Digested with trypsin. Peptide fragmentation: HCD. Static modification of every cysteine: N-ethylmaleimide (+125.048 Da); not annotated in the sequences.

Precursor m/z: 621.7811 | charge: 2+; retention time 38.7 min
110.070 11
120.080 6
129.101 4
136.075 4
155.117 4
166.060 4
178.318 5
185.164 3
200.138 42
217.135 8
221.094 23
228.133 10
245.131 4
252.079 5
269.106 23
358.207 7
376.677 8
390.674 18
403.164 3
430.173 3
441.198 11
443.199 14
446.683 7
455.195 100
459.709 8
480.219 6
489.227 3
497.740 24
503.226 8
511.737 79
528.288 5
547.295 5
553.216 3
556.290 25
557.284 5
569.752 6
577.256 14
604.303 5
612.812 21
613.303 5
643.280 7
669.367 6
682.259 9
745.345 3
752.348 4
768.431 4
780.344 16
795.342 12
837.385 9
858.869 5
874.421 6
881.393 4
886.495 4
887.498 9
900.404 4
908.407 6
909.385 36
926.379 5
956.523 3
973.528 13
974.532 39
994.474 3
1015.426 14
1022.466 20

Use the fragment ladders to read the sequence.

The precursor at m/z 621.7811 with charge 2+ has a neutral mass of 1241.548 Da.

y series, reading in from the C-terminus, initial value water plus a proton (19.018):
y2 221.094: +202.076 = a mass that would fit A + M, or D + S, or T + T
y ion 900.404: +679.310 = a stretch that the mass alone does not identify
y ion 1015.426: +115.022 = D
From the end of the y ladder to the whole peptide (MH+): 227.13 = a mass that would fit A + R, or L/I + N, or Q + V

b series, N-terminal end first, starting from the mass of a proton (1.007):
b2 228.133: +227.126 = a mass that would fit A + R, or L/I + N, or Q + V
b4 480.219: +252.086 = a mass that would fit D + H
b5 643.280: +163.061 = Y
b6 780.344: +137.064 = H
b7 909.385: +129.041 = E
b8 1022.466: +113.081 = L/I
Last b ion to whole peptide (MH+, less water): 202.08 = a mass that would fit A + M, or D + S, or T + T

The complement of y 900.404 lies 137.06 from b 480.219: H

Combined: [227.126 Da]DHYHEL[202.076 Da]. These steps give only the mass of each gap. Each L may be isoleucine.

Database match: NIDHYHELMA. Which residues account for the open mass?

227.126 = NI (calculated 227.127)
202.076 = MA (calculated 202.078)
Calculated mass 1241.550 Da; observed 1241.548 Da.

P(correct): 99%
Peak identities:
  455.195 b7++
  511.737 b8++
  200.138 a2
  909.385 b7
  221.094 y2
  1022.466 b8
  390.674 b6++
  780.344 b6
  1015.426 y8
  577.256 b9++
  110.070 Imm-H
  228.133 b2
  217.135 internal LM-CO
  503.226 b8-NH3++
  446.683 b7-NH3++
  643.280 b5
  480.219 b4
  900.404 y7
  245.131 internal LM
  881.393 a7
  752.348 a6
  136.075 Imm-Y
  430.173 internal YHE
  994.474 a8
  553.216 internal DHYH